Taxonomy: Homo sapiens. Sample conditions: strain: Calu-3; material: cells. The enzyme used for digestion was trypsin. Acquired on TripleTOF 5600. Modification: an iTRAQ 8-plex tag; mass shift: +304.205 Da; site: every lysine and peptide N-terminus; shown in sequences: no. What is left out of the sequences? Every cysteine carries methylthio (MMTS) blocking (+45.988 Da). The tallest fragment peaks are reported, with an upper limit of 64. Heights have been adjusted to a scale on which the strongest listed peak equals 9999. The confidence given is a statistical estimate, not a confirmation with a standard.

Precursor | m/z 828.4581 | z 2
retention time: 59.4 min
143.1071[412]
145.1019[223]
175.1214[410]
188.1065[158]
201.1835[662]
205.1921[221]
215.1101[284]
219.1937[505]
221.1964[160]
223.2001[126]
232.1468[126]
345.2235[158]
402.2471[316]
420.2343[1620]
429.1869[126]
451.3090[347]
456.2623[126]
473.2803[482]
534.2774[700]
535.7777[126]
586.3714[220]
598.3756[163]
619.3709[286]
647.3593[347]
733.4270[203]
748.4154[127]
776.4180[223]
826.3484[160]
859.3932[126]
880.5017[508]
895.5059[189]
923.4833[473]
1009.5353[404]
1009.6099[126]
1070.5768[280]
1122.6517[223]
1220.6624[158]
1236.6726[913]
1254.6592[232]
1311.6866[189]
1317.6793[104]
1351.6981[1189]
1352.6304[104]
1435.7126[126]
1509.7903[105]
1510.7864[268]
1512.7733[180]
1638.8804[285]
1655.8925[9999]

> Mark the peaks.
{"y1 +R": 175.1214, "y3 +IG": 345.2235, "y4 +G": 402.2471, "y5 +A": 473.2803, "y6 +L": 586.3714, "y7 +F": 733.4270, "y8 +F": 880.5017, "y9 +E": 1009.5353, "y10 +L": 1122.6517, "y11 +N": 1236.6726, "b1 +D": 420.2343, "b2 +N": 534.2774, "b3 +L": 647.3593, "b4 +E": 776.4180, "b5 +F": 923.4833, "b8 +FLA": 1254.6592, "b9 +G": 1311.6866, "y2-NH3": 215.1101, "y5-NH3": 456.2623, "a3": 619.3709, "a4": 748.4154, "parent": 1655.8925}

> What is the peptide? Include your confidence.
#1 DNLEFFLAGIGR (99%)

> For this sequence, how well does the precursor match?
Theoretical m/z 828.4566; mass error +1.9 ppm.

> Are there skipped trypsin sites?
None.

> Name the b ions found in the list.
b1, b2, b3, b4, b5, b8 and b9.

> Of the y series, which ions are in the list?
y1, y3, y4, y5, y6, y7, y8, y9, y10 and y11.